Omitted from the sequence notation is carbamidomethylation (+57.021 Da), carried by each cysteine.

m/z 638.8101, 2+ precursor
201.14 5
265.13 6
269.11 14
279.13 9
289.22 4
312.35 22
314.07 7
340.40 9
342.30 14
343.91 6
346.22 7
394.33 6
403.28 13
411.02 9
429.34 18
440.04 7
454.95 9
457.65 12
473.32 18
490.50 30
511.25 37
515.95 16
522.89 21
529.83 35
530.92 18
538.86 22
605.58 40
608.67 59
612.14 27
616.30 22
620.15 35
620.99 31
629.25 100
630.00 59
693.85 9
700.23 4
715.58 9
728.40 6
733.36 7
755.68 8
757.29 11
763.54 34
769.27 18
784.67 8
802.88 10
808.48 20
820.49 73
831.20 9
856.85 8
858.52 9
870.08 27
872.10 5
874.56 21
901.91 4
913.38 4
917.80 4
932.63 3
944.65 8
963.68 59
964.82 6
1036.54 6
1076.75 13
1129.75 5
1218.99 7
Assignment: SLLE[Methyl]GEGSSGGGGR
Confidence: 0.90
Formula: C50H85N17O22 | Explained intensity: 31% | Bonds covered: 7 of 13 | Protein: Keratin, type I cytoskeletal 10 (KRT10, P13645) | Protein positions: 451-464 | Measured neutral mass: 1275.606 Da | Residues whose order the peaks leave open: S1-L2, E6-S8, G11-R14
Labelled peaks: 346.22: y_4 | 403.28: y_5 | 411.02: y_10^2 | 473.32: y_6-NH3 or y_11-H2O^2 | 490.50: y_6 | 538.86: y_12^2 | 630.00: precursor-H2O^2 | 763.54: y_9 | 820.49: y_10 | 874.56: b_9 | 963.68: y_11 | 964.82: y_11 M+1 | 1076.75: y_12

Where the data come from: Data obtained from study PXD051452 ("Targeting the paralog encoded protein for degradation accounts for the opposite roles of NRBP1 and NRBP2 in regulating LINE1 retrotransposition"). The material is from Homo sapiens. Recorded for this sample: strain: MCF-7; material: cells; extract: immunoprecipitate, in-gel trypsin digest. The digesting enzyme was trypsin. Low-resolution MS/MS; allow 0.5 m/z on fragment masses.